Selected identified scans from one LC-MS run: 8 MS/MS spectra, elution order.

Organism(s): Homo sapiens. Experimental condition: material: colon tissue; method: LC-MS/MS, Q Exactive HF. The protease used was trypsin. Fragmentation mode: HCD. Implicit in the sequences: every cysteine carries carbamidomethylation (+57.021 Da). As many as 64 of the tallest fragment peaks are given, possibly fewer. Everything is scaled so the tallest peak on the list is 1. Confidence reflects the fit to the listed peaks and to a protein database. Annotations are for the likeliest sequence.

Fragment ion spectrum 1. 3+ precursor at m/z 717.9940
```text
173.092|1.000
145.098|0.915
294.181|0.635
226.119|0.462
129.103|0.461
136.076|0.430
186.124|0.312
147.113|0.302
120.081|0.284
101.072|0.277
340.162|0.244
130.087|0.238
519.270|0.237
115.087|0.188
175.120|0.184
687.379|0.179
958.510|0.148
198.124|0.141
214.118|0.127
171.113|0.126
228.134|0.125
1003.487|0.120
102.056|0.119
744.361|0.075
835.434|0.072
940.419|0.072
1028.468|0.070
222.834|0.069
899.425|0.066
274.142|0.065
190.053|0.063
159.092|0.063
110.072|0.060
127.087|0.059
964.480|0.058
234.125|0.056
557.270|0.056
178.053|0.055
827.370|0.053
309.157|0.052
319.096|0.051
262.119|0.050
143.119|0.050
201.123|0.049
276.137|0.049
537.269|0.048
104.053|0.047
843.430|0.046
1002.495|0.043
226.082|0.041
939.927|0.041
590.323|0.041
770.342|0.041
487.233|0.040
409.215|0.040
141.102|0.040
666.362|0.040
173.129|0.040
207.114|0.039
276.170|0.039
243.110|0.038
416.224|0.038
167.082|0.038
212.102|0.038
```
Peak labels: y1 147.113; y2 294.181; y3 409.215; y4 537.269; y7 899.425; y8 1028.468; y12 2+ 770.342; y13 2+ 827.370; y15 2+ 939.927; b2 173.092; b3 274.142; y1-H2O 129.103; y1-NH3 130.087; y2-H2O 276.170; y7-CH4SO 835.434; y8-CH4SO 964.480; a2 145.098; internal PQ-CO 198.124; internal PQ 226.119; internal NF-CO 234.125; internal QN 243.110; internal NF 262.119; internal M(+15.99)K 276.137; internal PQN 340.162; internal PQNF 487.233; imm Q 101.072; imm E 102.056; imm M 104.053; imm F 120.081; imm Y 136.076
Proposed peptide: TATPQNFSNYESM(+15.99)KQDFK
Probability: 99%
Runners-up: none found
Elemental formula: C93H138N24O33S
Theoretical neutral mass: 2150.9579 Da
Error: +1.1 ppm

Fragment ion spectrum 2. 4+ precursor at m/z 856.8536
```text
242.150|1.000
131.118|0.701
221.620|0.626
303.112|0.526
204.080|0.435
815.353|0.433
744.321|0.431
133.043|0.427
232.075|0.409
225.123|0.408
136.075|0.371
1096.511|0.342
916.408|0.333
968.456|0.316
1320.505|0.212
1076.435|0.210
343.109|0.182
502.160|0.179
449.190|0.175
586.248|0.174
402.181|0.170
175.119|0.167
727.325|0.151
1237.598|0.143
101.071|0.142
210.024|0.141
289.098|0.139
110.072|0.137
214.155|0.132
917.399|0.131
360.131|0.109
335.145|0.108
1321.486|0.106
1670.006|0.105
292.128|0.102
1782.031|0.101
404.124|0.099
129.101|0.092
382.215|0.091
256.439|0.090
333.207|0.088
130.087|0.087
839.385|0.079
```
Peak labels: y1 175.119; y2 335.145; y3 449.190; y4 586.248; y6 744.321; y7 815.353; y8 916.408; y9 1076.435; y11 1320.505; b2 242.150; b3 402.181; b2-NH3 225.123; a2 214.155; internal CA-CO 204.080; internal CA 232.075; internal QC 289.098; internal AGY 292.128; internal CAA 303.112; internal QCA 360.131; internal CQD 404.124; imm Q 101.071; imm H 110.072; imm C(cam) 133.043; imm Y 136.075
Proposed peptide: IQCAAGYEQSEHNVCQDIDECTAGTHNCR at M+1
Probability: 90%
Runners-up: none found
Elemental formula: C134H207N45O53S4
Theoretical neutral mass: 3422.3769 Da

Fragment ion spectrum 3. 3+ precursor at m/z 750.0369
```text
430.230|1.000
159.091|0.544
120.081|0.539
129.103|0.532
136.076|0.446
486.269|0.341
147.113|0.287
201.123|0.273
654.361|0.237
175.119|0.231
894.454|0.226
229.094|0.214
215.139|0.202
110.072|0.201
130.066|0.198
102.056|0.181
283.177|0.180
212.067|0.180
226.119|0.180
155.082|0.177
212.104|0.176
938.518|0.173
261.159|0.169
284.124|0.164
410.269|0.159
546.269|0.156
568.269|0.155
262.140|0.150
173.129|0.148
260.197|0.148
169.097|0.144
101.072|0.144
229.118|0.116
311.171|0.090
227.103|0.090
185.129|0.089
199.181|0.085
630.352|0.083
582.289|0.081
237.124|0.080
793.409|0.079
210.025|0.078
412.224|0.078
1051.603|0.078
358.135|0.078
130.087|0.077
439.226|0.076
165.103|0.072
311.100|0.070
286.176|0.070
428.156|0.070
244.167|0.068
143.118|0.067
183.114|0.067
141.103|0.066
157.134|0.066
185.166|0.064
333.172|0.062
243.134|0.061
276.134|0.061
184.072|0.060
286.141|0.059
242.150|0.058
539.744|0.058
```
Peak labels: y1 147.113; y2 262.140; y4 430.230; y6 630.352; y7 793.409; y8 894.454; y1-H2O 129.103; y1-NH3 130.087; y4-H2O 412.224; b4-H2O 428.156; internal PGG 212.104; internal GAP 226.119; internal PAD 284.124; internal PGGV 311.171; imm Q 101.072; imm E 102.056; imm Y 136.076; imm W 159.091
Proposed peptide: GDWSVGAPGGVQEITYTVPADK at M+1
Probability: 90%
Runners-up: none found
Elemental formula: C100H151N25O34
Theoretical neutral mass: 2246.0855 Da

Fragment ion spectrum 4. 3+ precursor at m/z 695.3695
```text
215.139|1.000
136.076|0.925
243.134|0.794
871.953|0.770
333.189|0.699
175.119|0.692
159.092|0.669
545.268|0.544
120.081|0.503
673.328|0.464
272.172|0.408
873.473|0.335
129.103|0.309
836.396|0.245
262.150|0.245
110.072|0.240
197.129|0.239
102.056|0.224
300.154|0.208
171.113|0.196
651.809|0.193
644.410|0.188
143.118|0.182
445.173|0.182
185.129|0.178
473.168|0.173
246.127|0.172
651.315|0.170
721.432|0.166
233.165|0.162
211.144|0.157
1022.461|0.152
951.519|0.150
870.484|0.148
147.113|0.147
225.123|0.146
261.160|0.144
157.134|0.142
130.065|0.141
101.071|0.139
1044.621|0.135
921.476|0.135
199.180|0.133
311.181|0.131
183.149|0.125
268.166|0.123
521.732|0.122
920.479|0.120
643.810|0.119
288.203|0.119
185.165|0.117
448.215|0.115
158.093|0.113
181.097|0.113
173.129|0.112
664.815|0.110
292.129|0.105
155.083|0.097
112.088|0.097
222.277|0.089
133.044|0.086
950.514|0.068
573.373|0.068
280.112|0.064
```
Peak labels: y1 175.119; y3 333.189; y4 448.215; y5 545.268; y6 673.328; y7 836.396; y8 1022.461; y15 2+ 871.953; b2 243.134; y1-NH3 158.093; b2-H2O 225.123; b10-H2O 1044.621; a1 102.056; a2 215.139; internal PG 155.083; internal VP 197.129; internal YQ 292.129; internal PGR 311.181; imm Q 101.071; imm R-NH3 112.088; imm Y 136.076; imm W 159.092
Proposed peptide: ELVPGRPTLVWYQPDGTR
Probability: 99%
Runners-up: none found
Elemental formula: C95H146N26O27
Theoretical neutral mass: 2083.0851 Da
Error: +0.8 ppm

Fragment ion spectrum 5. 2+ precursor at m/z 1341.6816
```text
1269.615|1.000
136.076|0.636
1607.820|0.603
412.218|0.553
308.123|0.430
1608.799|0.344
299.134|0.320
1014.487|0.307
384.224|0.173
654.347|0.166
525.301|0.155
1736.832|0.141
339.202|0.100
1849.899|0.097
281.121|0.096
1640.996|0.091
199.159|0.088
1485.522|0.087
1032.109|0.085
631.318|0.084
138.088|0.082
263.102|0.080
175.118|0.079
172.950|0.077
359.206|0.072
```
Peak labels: y1 175.118; y3 359.206; y6 631.318; y10 1014.487; y13 1269.615; y16 1607.820; y17 1736.832; b3 308.123; internal PSN 299.134; internal PLQ 339.202; internal IPSN 412.218; internal PSNIL 525.301; internal PSNILE 654.347; imm Y 136.076
Proposed peptide: SGYIPSNILEPLQPGTPGTQGQSPSR at M+1
Probability: 90%
Runners-up: none found
Elemental formula: C116H185N33O40
Theoretical neutral mass: 2680.3457 Da

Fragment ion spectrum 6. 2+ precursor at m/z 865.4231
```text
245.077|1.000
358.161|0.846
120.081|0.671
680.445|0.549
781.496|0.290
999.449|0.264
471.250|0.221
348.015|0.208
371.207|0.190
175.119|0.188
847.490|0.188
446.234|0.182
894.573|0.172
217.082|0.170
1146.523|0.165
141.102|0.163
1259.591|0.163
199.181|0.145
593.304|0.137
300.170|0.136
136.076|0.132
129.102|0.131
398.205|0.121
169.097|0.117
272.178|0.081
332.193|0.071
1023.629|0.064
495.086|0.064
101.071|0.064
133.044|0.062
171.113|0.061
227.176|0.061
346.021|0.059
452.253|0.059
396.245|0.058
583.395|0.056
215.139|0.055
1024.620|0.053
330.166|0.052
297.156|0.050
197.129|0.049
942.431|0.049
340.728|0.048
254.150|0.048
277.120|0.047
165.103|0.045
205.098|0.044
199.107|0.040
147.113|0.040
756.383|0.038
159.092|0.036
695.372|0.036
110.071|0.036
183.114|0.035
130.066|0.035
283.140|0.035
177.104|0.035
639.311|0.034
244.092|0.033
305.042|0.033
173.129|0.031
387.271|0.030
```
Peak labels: y1 147.113; y3 332.193; y4 446.234; y5 593.304; y8 942.431; y9 999.449; y10 1146.523; b2 245.077; b3 358.161; b4 471.250; y1-H2O 129.102; a2 217.082; a3 330.166; internal FG-CO 177.104; internal LI-CO 199.181; internal FG 205.098; internal LI 227.176; internal GGE 244.092; imm Q 101.071; imm F 120.081; imm Y 136.076
Proposed peptide: DELILFGGEYFNGQK
Probability: 99%
Runners-up: none found
Elemental formula: C80H116N18O25
Theoretical neutral mass: 1728.8359 Da
Error: -2.5 ppm

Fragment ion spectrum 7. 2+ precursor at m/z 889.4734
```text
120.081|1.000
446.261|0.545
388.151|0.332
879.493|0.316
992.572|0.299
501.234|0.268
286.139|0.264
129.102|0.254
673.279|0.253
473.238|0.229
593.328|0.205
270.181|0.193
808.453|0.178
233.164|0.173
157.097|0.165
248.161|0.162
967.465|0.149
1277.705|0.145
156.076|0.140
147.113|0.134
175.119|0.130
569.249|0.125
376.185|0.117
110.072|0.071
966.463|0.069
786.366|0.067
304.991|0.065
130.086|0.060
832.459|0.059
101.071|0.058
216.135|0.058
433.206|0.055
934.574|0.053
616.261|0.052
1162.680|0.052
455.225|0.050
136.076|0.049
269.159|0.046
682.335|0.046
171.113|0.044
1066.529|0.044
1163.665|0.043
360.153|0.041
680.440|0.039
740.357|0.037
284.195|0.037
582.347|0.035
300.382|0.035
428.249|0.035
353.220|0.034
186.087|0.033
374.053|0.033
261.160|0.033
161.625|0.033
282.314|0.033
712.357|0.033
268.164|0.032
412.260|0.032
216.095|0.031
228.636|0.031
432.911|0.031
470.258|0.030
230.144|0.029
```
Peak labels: y1 147.113; y2 248.161; y4 446.261; y5 593.328; y7 808.453; y8 879.493; y9 992.572; y11 1162.680; y12 1277.705; b3 388.151; b4 501.234; b5 616.261; b6 673.279; b7 786.366; y1-H2O 129.102; y1-NH3 130.086; y4-H2O 428.249; a3 360.153; a4 473.238; internal GI 171.113; internal SK 216.135; internal FI-CO 233.164; internal FI 261.160; internal GIL 284.195; internal IDG 286.139; internal FID 376.185; internal FIDG 433.206; imm Q 101.071; imm F 120.081
Proposed peptide: (-17.03)-QEFIDGILASKFPTTK
Probability: 99%
Runners-up: none found
Elemental formula: C83H128N18O25
Theoretical neutral mass: 1776.9298 Da
Error: +1.4 ppm

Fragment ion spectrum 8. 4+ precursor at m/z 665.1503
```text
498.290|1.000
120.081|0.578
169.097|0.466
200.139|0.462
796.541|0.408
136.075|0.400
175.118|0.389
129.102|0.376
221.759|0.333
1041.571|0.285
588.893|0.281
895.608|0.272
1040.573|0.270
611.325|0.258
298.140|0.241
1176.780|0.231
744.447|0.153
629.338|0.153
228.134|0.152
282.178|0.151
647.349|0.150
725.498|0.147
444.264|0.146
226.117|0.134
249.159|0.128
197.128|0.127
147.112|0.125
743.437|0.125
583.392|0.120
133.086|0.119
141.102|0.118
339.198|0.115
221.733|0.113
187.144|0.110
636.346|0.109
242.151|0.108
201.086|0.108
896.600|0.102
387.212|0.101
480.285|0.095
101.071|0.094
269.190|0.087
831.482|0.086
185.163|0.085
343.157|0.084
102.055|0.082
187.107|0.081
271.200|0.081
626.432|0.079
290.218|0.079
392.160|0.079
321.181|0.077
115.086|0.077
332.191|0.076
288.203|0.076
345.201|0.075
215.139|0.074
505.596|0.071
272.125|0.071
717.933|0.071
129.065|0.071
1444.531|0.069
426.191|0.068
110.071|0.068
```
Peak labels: y1 175.118; y2 288.203; y5 626.432; y6 725.498; y7 796.541; y8 895.608; y11 1176.780; y11 2+ 588.893; b6 743.437; b9 1040.573; y15-NH3 2+ 744.447; internal IAG 242.151; internal LPA 282.178; internal PAE 298.140; imm Q 101.071; imm E 102.055; imm Y 136.075; b9 iso1 1041.571
Proposed peptide: KLYPQLPAEIAGEAPALVAVKPLLR
Probability: 90%
Runners-up: none found
Elemental formula: C125H209N31O32
Theoretical neutral mass: 2656.5680 Da
Error: +1.5 ppm